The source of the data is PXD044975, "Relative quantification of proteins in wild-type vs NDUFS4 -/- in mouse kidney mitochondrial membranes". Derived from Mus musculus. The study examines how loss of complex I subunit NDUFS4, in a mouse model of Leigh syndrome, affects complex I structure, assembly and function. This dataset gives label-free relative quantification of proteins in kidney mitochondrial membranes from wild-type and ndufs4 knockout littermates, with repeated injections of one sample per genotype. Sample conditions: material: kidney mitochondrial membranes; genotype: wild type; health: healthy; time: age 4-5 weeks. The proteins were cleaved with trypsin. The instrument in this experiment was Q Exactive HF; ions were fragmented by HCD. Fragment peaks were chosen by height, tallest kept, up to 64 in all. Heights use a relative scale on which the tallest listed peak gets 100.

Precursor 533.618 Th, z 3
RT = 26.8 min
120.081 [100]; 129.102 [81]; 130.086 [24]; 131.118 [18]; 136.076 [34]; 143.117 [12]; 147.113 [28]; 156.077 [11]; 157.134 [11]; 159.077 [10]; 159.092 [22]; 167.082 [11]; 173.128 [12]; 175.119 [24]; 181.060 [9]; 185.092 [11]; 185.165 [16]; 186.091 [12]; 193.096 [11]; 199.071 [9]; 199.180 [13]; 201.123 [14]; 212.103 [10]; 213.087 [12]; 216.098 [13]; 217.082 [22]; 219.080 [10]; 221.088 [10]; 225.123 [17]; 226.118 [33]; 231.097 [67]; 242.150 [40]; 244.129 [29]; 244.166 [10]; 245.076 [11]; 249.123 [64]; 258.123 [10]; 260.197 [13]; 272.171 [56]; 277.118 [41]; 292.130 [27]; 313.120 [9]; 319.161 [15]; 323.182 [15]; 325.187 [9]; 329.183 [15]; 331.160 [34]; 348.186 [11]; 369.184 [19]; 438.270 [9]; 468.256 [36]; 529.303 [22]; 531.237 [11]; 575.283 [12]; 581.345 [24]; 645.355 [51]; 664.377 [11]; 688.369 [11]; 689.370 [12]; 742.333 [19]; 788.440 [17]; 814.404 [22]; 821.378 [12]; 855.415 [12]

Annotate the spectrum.
- 147.11: y1 +K
- 348.19: y3 +SN
- 645.36: y6 +PSI
- 323.18: y6^2
- 159.08: b2 +GT
- 531.24: b5 +KED
- 742.33: b7 +PN
- 855.42: b8 +L
- 129.10: y1-18
- 130.09: y1-17
- 244.13: y2-17
- 331.16: y3-17

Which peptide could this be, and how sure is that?
GTKEDPNLVPSISNK (confidence 0.99)

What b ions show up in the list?
b2, b5, b7 and b8.

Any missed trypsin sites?
The chain stayed uncut after K3, which makes 1.

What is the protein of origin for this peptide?
Cytochrome c oxidase subunit 5B, mitochondrial (Cox5b, P19536), residues 71 to 85; number of other genes with the same peptide: 1.

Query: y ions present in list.
y1, y3 and y6.